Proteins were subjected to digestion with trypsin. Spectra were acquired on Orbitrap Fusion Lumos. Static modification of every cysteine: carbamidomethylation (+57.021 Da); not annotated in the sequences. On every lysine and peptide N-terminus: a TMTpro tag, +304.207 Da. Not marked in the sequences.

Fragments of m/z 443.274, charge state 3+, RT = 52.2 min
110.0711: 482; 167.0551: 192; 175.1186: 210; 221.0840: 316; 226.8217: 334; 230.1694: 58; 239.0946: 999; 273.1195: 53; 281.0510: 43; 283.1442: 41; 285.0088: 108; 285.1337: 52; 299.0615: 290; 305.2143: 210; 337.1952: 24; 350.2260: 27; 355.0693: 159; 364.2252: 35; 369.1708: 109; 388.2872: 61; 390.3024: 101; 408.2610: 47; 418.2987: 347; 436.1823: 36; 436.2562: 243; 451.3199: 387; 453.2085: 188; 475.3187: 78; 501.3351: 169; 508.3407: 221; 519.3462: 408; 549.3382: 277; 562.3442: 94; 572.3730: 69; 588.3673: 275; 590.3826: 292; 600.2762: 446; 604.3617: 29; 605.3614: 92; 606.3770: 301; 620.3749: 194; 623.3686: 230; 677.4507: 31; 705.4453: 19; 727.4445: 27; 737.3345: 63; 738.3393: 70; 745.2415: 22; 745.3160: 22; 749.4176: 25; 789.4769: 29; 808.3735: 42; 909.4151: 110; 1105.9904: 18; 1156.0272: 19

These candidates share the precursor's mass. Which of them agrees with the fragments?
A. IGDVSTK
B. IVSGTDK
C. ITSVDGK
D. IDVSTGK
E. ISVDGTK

ITSVDGK, choice C. Matched b and y ions stand at 3 for A, 2 for B, 7 for C, 3 for D and 2 for E.

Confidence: 0.99
Peak assignments:
  519.3462 b2
  451.3199 y1
  418.2987 b1
  606.3770 b3
  588.3673 b3-H2O
  623.3686 y3
  508.3407 y2
  305.2143 tag ion
  501.3351 b2-H2O
  390.3024 a1
  605.3614 y3-H2O
  677.4507 a4
  705.4453 b4
Probable co-eluting peptide: LTAHFYDR (3+), giving y1 175.1186, y3 453.2085, b3 590.3826, y4 600.2762, b4 727.4445, y5 737.3345, y6 808.3735, y7 909.4151